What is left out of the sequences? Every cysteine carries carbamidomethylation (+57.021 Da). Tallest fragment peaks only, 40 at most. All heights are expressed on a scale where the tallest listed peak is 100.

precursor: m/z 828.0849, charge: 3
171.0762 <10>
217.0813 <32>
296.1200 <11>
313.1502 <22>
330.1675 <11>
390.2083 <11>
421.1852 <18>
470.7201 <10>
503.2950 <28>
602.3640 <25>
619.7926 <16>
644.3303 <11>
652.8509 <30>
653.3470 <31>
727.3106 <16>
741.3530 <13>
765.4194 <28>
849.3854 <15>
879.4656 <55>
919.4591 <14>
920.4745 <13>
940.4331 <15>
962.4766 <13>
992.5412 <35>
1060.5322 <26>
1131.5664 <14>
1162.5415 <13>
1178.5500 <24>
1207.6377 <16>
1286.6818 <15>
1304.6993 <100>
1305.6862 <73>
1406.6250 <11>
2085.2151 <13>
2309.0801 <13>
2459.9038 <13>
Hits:
#1 SEIADKFQCVPSQINYVINTR, very high
Molecular formula: C108H172N30O35S | Monoisotopic mass: 2481.2322 Da | Error: +0.3 ppm | Intensity explained: 60% | Cleavages seen: 12 of 20 | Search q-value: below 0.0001 | Protein: Transcriptional regulator CtsR (BATR1942_19025, A0ABN3ZL18) | Residues: 30-50 | Species: Bacillus atrophaeus | Measured neutral mass: 2481.233 Da
Peak identities: 217.0813 (b2); 313.1502 (int(PSQ)); 330.1675 (b3); 390.2083 (y3); 503.2950 (y4); 602.3640 (y5); 644.3303 (b6); 652.8509 (y11++); 653.3470 (y11++ 13C); 765.4194 (y6); 879.4656 (y7); 919.4591 (b8); 992.5412 (y8); 1178.5500 (b10); 1207.6377 (y10); 1286.6818 (y11-H2O); 1304.6993 (y11)

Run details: Sample source (organism): Bacillus atrophaeus ATCC 9372. Sample details: strain: ATCC 9372; material: spores; extract: SDS-PAGE single band, trypsin digest. Enzyme used for proteolysis: trypsin. Data were collected on Q Exactive HF.